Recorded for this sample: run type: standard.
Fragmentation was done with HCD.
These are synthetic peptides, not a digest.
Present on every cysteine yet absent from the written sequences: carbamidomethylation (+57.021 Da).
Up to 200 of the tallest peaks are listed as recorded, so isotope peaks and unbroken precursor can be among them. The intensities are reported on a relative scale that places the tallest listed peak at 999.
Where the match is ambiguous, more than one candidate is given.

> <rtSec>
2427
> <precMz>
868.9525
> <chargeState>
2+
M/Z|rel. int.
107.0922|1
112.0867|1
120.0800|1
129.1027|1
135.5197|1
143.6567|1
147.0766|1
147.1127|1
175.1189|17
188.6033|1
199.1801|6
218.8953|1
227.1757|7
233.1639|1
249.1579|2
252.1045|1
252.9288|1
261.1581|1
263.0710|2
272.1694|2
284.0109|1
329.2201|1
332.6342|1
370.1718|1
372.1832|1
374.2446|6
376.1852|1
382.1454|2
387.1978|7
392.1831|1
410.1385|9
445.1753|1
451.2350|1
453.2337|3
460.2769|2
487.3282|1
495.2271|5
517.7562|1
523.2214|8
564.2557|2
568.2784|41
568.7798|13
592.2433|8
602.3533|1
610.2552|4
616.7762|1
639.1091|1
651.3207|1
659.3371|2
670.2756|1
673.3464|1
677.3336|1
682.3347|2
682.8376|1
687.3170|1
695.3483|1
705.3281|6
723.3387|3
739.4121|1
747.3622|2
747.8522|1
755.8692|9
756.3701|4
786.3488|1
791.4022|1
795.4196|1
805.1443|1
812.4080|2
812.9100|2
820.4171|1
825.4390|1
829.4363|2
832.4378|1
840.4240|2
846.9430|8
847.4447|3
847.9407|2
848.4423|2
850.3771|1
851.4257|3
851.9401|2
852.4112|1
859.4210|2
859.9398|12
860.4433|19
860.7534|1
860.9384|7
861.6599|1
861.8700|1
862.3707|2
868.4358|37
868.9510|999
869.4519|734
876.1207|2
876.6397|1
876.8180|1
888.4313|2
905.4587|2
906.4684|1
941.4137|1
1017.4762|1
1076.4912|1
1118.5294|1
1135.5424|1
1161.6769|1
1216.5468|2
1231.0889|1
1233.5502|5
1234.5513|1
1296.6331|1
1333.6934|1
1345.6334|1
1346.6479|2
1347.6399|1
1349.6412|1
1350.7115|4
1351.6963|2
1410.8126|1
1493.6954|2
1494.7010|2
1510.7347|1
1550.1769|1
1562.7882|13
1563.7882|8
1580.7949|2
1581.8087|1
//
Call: IIFIDTENTFRPDR (prob. 99%)
Calculated mass: 1735.8893 Da
Bonds covered: 9 of 13
Order not fixed by the main ion series: N8-R11, P12-D13
Ion assignments:
- y1, 175.1189
- y3, 387.1978
- y7, 905.4587
- y7++, 453.2337
- y8++, 517.7562
- y9, 1135.5424
- y9++, 568.2784
- y11++, 682.3347
- y12, 1510.7347
- y12++, 755.8692
- y13++, 812.4080
- b2, 227.1757
- b3, 374.2446
- b4, 487.3282
- b5, 602.3533
- b7, 832.4378
- b11, 1350.7115
- b13, 1562.7882
- y3-NH3, 370.1718
- y5-NH3, 673.3464
- y7-NH3, 888.4313
- y8-NH3, 1017.4762
- y9-NH3, 1118.5294
- y10-NH3, 1233.5502
- y12-NH3, 1493.6954
- y12-NH3++, 747.3622
- a2, 199.1801
- precursor-H2O++, 859.9398
- precursor-NH3++, 860.4433
- precursor++, 868.9510
- IF-CO internal, 233.1639
- IF internal, 261.1581
- FID internal, 376.1852
- imm R-NH3, 112.0867
- imm F, 120.0800
- y9++ iso1, 568.7798
- y11++ iso1, 682.8376
- y12++ iso1, 756.3701
- y13++ iso1, 812.9100
- precursor-NH3++ iso1, 860.9384
- precursor++ iso1, 869.4519
- y7 iso1, 906.4684
- y10-NH3 iso1, 1234.5513
- y12-NH3 iso1, 1494.7010
- b13 iso1, 1563.7882